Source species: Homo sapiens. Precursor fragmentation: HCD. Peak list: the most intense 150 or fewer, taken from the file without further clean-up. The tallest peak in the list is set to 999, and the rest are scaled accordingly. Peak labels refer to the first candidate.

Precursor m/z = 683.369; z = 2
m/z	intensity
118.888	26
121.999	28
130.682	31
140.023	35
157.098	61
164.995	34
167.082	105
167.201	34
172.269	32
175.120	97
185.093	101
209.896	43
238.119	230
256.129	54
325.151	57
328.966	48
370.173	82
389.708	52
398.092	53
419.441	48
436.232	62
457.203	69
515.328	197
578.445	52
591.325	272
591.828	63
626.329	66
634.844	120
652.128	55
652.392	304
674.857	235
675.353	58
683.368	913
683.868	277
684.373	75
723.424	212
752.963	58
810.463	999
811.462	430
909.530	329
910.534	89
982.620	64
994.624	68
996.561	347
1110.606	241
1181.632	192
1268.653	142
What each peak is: 157.10 a2 | 167.08 b2-H2O | 175.12 y1 | 185.09 b2 | 238.12 b3-H2O | 256.13 b3 | 370.17 b4 | 436.23 int AHNL | 457.20 b5 | 515.33 y4 | 591.33 y11²⁺ | 591.83 y11²⁺+i | 626.33 y12-NH3²⁺ | 634.84 y12²⁺ | 652.39 y5 | 674.86 precursor-NH3²⁺ | 675.35 precursor-NH3²⁺+i | 683.37 precursor²⁺ | 683.87 precursor²⁺+i | 684.37 precursor²⁺+2i | 723.42 y6 | 810.46 y7 | 811.46 y7+i | 909.53 y8 | 910.53 y8+i | 996.56 y9 | 1110.61 y10 | 1181.63 y11 | 1268.65 y12
Best candidate: PSANSVSAHNLLR
ID confidence: almost certain
Not ruled out: nothing close
PTMs: none | Explained intensity: 89% | Precursor neutral mass: 1364.723 Da